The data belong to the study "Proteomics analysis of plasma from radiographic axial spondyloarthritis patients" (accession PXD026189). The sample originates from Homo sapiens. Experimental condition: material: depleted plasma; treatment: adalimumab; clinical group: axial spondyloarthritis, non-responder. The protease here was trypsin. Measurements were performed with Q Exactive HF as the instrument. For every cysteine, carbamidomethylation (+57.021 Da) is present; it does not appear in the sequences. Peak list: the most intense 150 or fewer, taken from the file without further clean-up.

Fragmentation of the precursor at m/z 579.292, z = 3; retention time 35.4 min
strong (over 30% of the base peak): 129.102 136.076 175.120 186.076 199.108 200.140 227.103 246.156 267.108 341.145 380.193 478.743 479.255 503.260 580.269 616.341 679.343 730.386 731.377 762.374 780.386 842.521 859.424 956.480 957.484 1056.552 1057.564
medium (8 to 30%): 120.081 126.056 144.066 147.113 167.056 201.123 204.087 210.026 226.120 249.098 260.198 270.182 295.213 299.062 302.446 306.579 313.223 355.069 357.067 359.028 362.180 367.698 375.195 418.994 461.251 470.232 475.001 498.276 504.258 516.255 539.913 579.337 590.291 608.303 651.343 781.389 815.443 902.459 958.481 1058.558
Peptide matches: {"EHLVQ[Deamidated]ATPENLQEAR": 0.99}
PTMs: deamidation on Q5
Elemental formula: C73H118N22O27
Theoretical neutral mass: 1734.8537 Da
Intensity explained: 54%
Bond coverage: 13 of 14
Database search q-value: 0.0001
Observed mass: 1734.854 Da
Peak assignments: y1 175.120 | internal TP 199.108 | internal PE 227.103 | y2 246.156 | b2-H2O 249.098 | b2 267.108 | internal PEN 341.145 | b3-H2O 362.180 | y3 375.195 | b3 380.193 | b4-H2O 461.251 | y8-NH3++ 470.232 | y8++ 478.743 | b4 479.255 | y4 503.260 | b5-H2O 590.291 | b5 608.303 | y5 616.341 | a6 651.343 | b6 679.343 | y6 730.386 | b7-H2O 762.374 | b7 780.386 | b7 iso1 781.389 | y7 859.424 | y8 956.480 | y8 iso1 957.484 | y8 iso2 958.481